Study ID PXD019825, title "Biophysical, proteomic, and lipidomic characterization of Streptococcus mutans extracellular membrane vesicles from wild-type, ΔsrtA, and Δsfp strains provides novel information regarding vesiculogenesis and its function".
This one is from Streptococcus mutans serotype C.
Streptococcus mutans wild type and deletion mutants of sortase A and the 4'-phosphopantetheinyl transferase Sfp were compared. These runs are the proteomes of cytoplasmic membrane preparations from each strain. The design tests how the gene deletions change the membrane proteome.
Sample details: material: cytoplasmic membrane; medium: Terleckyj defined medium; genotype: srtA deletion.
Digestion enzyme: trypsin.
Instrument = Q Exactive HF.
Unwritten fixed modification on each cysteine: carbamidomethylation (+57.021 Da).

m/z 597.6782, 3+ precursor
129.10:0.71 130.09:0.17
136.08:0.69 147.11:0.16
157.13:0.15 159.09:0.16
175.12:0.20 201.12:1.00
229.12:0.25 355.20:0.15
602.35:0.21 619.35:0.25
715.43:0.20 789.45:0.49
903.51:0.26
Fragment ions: 147.11 is y1 +K, 602.35 is y5, 715.43 is y6 +L, 903.51 is y8 +ST, 619.35 is b5, 789.45 is b7 +IG, 129.10 is y1-H2O, 130.09 is y1-NH3
Candidate peptides:
  KTELFIGVSTLENLVK [0.90]
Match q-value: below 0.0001; Protein match: DegV family protein (IGS65_005035, A0AAX1JZH6); Residues: 154-169; Protein's organism: Streptococcus mutans; Precursor neutral mass: 1790.013 Da; Stretches of unproven order: K1-F5, I6-G7, S9-T10, E12-V15